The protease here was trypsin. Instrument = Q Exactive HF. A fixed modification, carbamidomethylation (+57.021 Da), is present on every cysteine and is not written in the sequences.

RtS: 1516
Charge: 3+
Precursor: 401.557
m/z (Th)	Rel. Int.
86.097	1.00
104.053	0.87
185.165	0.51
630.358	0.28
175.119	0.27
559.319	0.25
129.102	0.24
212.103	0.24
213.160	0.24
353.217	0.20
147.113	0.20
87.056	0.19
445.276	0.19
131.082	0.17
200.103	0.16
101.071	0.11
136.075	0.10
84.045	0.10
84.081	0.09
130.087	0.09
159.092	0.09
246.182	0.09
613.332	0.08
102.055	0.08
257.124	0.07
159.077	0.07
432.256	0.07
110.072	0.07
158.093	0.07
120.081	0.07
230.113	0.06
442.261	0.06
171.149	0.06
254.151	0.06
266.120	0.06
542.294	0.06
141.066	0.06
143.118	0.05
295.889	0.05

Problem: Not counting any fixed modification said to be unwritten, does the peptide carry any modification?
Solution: No modifications to list.

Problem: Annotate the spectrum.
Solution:
86.10: immonium L/I
104.05: immonium M
185.17: a2+
630.36: y6+
559.32: y5+
129.10: y1-H2O+
212.10: internal ASA-H2O
213.16: b2+
353.22: b4-H2O+
147.11: y1+
87.06: immonium N
445.28: y4+
131.08: internal AS-CO
200.10: internal AQ
101.07: immonium Q
84.05: immonium Q-NH3
84.08: immonium K-NH3
130.09: y1-NH3+
246.18: y2+
613.33: y6-NH3+
257.12: internal ANA
159.08: internal AS
230.11: internal ASA
542.29: y5-NH3+
141.07: internal AS-H2O

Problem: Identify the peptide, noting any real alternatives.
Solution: LVASAMANAQVK (high, 99%)

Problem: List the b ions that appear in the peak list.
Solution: b2.

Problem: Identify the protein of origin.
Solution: 50S ribosomal protein L22 (rplV, A0ACD4B4S6, Microbacterium maritypicum), residues 51 to 62.